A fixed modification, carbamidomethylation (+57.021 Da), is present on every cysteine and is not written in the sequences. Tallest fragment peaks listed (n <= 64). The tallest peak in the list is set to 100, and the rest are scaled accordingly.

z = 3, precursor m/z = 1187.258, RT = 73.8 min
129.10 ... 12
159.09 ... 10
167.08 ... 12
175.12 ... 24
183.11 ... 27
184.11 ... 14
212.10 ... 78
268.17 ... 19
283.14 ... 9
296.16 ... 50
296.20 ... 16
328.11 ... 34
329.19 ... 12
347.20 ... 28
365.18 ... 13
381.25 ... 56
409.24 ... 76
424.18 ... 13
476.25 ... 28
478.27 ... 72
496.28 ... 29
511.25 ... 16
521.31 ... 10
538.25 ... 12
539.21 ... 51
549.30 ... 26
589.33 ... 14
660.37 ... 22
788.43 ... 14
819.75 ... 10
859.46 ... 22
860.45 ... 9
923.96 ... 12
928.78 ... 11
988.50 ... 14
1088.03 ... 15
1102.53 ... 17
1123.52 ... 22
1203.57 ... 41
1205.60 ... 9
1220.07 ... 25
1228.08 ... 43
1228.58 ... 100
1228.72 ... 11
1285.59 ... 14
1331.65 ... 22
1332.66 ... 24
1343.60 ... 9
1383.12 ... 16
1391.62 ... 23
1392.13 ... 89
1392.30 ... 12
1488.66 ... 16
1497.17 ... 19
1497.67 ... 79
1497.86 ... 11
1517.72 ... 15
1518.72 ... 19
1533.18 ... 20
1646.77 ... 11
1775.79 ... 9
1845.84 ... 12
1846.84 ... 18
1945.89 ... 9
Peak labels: 159.09 -> immonium W, 175.12 -> y_1, 268.17 -> a_3, 283.14 -> internal APN, 296.16 -> b_3, 328.11 -> internal PDD, 329.19 -> y_3-H2O, 347.20 -> y_3, 381.25 -> a_4, 409.24 -> b_4, 424.18 -> internal PNPD, 476.25 -> y_4, 478.27 -> b_5-H2O, 496.28 -> b_5, 511.25 -> internal PLAND, 538.25 -> internal PDDPL, 539.21 -> internal PNPDD, 549.30 -> b_6-H2O, 589.33 -> y_5, 660.37 -> y_6, 788.43 -> y_7, 859.46 -> y_8, 988.50 -> y_9
Ranked matches:
1. [-17.0265]-QALLSAPNPDDPLANDVAEQWKTNEAQAIETAR [0.90]
Elemental formula: C153H239N43O55; Source protein: Ubiquitin-conjugating enzyme E2 N (UBE2N, P61088); Location: 109-141; Taxon: Homo sapiens; Observed mass: 3558.752 Da

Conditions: organism=Homo sapiens. The sample: clinical group: histologically normal; time: fetal; material: liver; extract: basic reversed-phase peptide fractionation; method: basic reversed-phase fractionation, LTQ Orbitrap Elite; fraction: 05. Fragmentation | HCD.